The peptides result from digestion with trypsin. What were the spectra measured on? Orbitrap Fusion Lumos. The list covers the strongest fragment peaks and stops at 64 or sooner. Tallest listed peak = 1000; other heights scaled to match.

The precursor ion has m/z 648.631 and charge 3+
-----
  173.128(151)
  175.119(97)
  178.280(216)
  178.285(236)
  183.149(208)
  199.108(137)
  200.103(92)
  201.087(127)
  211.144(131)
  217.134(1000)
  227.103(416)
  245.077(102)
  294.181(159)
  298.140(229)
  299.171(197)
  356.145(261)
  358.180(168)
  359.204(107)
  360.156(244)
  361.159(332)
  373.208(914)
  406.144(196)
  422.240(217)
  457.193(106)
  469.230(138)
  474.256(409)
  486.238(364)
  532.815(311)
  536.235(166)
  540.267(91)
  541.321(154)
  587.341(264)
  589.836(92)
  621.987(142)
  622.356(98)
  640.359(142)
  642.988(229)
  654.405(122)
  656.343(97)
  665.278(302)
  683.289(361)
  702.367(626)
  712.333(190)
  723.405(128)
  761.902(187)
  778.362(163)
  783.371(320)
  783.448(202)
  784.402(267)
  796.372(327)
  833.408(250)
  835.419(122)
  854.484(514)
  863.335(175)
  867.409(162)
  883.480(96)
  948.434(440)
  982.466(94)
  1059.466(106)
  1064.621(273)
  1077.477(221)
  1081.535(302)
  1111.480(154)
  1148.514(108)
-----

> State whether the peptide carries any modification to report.
No.

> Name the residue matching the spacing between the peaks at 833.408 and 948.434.
The spacing of 115.026 matches aspartate (D), whose residue mass is 115.027.

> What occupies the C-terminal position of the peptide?
Lysine (K).

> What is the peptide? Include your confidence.
EPTPEEIAEDMDLTPEK
Certainty: 0.99
Lower-ranked matches: n/a

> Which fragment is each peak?
199.108 = a2, 227.103 = b2, 356.145 = int(PEE), 373.208 = y3, 457.193 = int(TPEE), 469.230 = int(PEEI), 474.256 = y4, 536.235 = b5-H2O, 540.267 = int(PEEIA), 587.341 = y5, 665.278 = b6-H2O, 683.289 = b6, 702.367 = y6, 778.362 = b7-H2O, 796.372 = b7, 833.408 = y7, 867.409 = b8, 948.434 = y8, 1059.466 = y9-H2O, 1077.477 = y9, 1111.480 = b10, 1148.514 = y10

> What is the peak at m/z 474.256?
m/z 474.256, ion y4, the last 4 residues (TPEK), charge 1+.

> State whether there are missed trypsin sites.
Zero.

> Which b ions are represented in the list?
b2, b6, b7, b8 and b10.